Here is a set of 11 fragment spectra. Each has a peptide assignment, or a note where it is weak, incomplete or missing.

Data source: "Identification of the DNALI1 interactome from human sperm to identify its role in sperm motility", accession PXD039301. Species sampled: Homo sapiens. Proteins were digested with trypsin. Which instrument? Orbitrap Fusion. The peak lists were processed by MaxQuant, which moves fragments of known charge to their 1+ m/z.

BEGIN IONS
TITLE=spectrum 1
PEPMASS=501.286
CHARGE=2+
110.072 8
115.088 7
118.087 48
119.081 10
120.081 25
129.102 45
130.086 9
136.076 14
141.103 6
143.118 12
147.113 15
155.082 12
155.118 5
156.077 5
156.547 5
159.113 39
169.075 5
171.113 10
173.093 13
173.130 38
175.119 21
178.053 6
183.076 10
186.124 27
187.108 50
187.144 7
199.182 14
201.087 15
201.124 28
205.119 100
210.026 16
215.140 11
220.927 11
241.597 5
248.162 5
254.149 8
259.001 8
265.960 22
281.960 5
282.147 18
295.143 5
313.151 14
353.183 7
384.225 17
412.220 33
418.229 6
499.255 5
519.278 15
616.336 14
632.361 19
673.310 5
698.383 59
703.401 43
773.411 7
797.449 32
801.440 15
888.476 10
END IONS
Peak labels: 205.119 = y2 | 698.383 = b7 | 187.108 = y2-H2O | 118.087 = y1 | 173.130 = a2 | 412.220 = int(PTNV) | 797.449 = b8 | 201.124 = b2 | 186.124 = int(GK) | 384.225 = int(GKPT) | 519.278 = y5 | 801.440 = y8 | 313.151 = int(PTN) | 616.336 = y6 | 888.476 = y9 | 418.229 = y4 | 295.143 = int(PTN-H2O) | 499.255 = int(PTNVS)
Likeliest peptide: LSGKPTNVSV (prob. 0.99)
Matched intensity: 50%; Specificity: one end was not made by the enzyme

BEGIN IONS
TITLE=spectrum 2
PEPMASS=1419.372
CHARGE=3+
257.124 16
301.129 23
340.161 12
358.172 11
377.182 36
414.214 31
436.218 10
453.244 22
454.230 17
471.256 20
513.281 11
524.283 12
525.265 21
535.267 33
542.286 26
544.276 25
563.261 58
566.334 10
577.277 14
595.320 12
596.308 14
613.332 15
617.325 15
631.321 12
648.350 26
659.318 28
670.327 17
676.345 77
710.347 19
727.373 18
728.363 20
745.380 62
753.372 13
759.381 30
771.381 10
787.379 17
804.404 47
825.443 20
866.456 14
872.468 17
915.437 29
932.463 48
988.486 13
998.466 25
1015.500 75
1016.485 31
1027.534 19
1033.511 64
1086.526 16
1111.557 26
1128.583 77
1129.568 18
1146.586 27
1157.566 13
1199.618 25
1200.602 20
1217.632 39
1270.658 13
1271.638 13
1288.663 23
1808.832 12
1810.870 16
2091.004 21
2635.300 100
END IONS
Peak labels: 759.381 = b16(2+) | 525.265 = b5 | 1200.602 = b24-H2O(2+) | 710.347 = y12(2+) | 872.468 = b18(2+)
Likeliest peptide: IPADQGIAGHVATTGQILN(+0.98)IPDAYAHPLFYRGVDDSTGFR as its M+1 isotope (prob. 0.40); else IPADQGIAGHVATTGQILNIPDAYAHPLFYRGVDDSTGFR as its M+2 isotope (prob. 0.15)
The 1 Da shift has two readings: isotope or deamidation.

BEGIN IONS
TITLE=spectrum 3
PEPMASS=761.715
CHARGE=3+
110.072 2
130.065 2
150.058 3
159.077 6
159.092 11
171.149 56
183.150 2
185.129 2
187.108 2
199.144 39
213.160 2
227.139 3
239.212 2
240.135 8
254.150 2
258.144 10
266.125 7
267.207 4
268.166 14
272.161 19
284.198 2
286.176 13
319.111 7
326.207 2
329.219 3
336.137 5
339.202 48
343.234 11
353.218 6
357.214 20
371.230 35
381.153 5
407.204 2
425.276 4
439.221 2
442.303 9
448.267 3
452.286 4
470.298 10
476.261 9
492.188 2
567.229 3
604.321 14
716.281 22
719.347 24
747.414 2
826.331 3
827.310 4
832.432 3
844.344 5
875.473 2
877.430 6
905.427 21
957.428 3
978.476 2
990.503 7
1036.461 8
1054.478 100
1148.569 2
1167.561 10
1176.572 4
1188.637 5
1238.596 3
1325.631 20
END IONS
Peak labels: -
Likeliest peptide: no peptide assigned

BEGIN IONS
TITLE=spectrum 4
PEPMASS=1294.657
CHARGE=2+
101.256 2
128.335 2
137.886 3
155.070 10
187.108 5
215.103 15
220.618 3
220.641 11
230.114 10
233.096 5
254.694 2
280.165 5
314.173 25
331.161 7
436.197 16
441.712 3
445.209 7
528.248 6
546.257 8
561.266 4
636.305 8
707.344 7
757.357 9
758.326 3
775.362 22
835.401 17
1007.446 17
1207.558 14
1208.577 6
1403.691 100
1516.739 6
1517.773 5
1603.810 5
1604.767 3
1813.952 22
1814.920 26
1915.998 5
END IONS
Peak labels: 1403.691 = y13 | 314.173 = b3 | 1813.952 = y17 | 775.362 = b7 | 835.401 = y7 | 1007.446 = y9 | 436.197 = y3 | 215.103 = b2 | 1207.558 = y11 | 230.114 = int(TQ) | 757.357 = b7-H2O | 546.257 = b5 | 636.305 = y5 | 707.344 = y6 | 331.161 = int(TQT) | 445.209 = b4 | 528.248 = b5-H2O | 233.096 = int(MT) | 1603.810 = y15 | 187.108 = a2 | 758.326 = b7-NH3
Likeliest peptide: DVVMTQTPLSLPVSLGDQASISC(+57.02)R(+14.02) (prob. 0.85)
Matched intensity: 77%

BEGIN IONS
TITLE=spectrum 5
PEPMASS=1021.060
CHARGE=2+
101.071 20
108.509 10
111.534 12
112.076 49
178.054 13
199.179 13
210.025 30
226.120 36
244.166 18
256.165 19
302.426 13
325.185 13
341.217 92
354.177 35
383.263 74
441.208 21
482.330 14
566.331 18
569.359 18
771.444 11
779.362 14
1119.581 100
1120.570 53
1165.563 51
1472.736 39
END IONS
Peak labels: 1119.581 = y12 | 341.217 = y3 | 383.263 = b3 | 1472.736 = y15 | 226.120 = int(PQ) | 354.177 = int(PQQ) | 441.208 = int(SPQQ) | 101.071 = Q immonium | 256.165 = int(K(+27.99)V) | 566.331 = y5 | 569.359 = b5 | 244.166 = y2 | 482.330 = b4 | 199.179 = a2
Likeliest peptide: LLK(+27.99)VSPQQPGPSGSAPQPPK (prob. 0.35)

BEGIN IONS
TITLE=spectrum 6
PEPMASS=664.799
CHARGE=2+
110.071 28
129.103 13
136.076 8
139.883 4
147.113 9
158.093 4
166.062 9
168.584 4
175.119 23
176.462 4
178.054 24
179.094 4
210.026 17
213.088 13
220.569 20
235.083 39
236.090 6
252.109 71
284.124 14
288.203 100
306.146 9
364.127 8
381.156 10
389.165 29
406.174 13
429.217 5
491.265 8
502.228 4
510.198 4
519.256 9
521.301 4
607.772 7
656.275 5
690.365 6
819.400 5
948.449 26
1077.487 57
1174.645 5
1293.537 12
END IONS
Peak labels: 288.203 = y2 | 252.109 = b2 | 1077.487 = y8 | 235.083 = b2-NH3 | 110.071 = H immonium | 948.449 = y7 | 175.119 = y1 | 381.156 = b3 | 364.127 = b3-NH3 | 607.772 = y9(2+) | 690.365 = y5 | 819.400 = y6 | 656.275 = p-NH3(2+) | 510.198 = b4 | 158.093 = y1-NH3
Likeliest peptide: NHEEEMK(+27.99)DLR (prob. 0.90)
Matched intensity: 62%

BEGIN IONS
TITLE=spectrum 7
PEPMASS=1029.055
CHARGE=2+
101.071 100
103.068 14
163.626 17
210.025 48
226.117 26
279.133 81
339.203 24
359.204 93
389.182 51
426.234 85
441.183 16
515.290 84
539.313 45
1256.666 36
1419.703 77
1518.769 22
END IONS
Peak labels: 101.071 = Q immonium | 359.204 = y3 | 426.234 = b4 | 515.290 = y5 | 1419.703 = y13 | 539.313 = b5 | 1256.666 = y12 | 226.117 = int(PQ) | 339.203 = int(PQL) | 1518.769 = y14
Likeliest peptide: SPQLLVYNAKT(+27.99)LADGVPSR (prob. 0.20); else SPQLLVYNAK(+27.99)TLADGVPSR (prob. 0.05)
Too few site-determining ions to place the modification firmly.

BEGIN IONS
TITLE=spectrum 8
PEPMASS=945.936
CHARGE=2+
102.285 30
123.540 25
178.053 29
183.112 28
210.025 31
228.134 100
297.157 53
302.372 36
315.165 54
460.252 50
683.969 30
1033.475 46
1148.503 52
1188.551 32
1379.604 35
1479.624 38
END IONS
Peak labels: 1148.503 = y10 | 1188.551 = b11
Likeliest peptide: SQSPVRSMDEAPC(+57.02)VNGR as its M+1 isotope (prob. 0.45)

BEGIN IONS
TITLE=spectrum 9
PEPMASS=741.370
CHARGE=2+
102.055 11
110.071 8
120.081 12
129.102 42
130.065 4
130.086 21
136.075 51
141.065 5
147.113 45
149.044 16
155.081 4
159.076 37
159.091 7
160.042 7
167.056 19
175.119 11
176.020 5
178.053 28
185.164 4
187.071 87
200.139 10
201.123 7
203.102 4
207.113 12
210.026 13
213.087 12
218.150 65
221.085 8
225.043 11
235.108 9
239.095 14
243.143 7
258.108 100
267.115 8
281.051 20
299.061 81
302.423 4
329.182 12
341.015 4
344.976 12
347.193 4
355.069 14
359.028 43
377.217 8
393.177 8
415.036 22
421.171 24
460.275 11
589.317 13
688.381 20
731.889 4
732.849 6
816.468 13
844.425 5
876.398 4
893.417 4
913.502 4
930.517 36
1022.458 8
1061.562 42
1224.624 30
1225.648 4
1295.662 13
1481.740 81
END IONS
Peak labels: 258.108 = b3 | 187.071 = b2 | 218.150 = y2 | 136.075 = Y immonium | 147.113 = y1 | 129.102 = y1-H2O | 1061.562 = y9 | 159.076 = a2 | 930.517 = y8 | 1224.624 = y10 | 421.171 = b4 | 130.086 = y1-NH3 | 688.381 = y6 | 589.317 = y5 | 1295.662 = y11 | 329.182 = y3-H2O | 207.113 = int(AY-CO) | 102.055 = E immonium | 460.275 = y4 | 200.139 = y2-H2O | 235.108 = int(AY) | 1022.458 = b9 | 393.177 = a4 | 243.143 = int(NK) | 201.123 = y2-NH3 | 732.849 = p-NH3(2+) | 893.417 = b8 | 347.193 = y3 | 876.398 = b8-NH3 | 913.502 = y8-NH3
Likeliest peptide: DAAYMNKVELEAK (prob. 0.99)
Matched intensity: 59%; Specificity: one end was not made by the enzyme

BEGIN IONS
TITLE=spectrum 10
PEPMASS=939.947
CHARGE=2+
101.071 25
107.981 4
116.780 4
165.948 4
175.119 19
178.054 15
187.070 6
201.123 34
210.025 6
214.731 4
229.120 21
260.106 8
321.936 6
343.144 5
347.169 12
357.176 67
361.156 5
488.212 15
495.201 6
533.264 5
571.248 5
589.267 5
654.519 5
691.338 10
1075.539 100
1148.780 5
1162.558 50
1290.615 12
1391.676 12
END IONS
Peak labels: 1075.539 = y11 | 357.176 = b3 | 1162.558 = y12 | 201.123 = a2 | 101.071 = Q immonium | 229.120 = b2 | 175.119 = y1 | 488.212 = b4 | 1391.676 = y14 | 347.169 = y3 | 1290.615 = y13 | 260.106 = int(QM) | 571.248 = b5-H2O | 589.267 = b5 | 361.156 = int(QMT) | 343.144 = int(QMT-H2O)
Likeliest peptide: DIQMTQSTS(-18.01)SLSASLGDR (prob. 0.05); else DIQMTQSTSS(-18.01)LSASLGDR (prob. 0.05); else DIQMTQSTSSLS(-18.01)ASLGDR (prob. 0.05); else DIQMTQSTSSLSAS(-18.01)LGDR (prob. 0.05)
Too few site-determining ions to place the modification firmly.

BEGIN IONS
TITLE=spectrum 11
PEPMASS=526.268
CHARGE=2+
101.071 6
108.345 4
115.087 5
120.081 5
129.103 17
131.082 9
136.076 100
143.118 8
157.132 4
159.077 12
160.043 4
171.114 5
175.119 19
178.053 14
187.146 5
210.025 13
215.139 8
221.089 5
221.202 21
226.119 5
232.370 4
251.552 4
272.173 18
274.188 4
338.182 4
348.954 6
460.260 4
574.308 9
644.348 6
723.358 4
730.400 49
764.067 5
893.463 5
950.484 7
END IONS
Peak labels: 136.076 = Y immonium | 730.400 = y6 | 175.119 = y1 | 159.077 = b2 | 574.308 = y4 | 131.082 = a2 | 950.484 = y8 | 893.463 = y7 | 274.188 = y2
Likeliest peptide: TGYGVNWVR (prob. 0.99)
Matched intensity: 54%; Specificity: one end was not made by the enzyme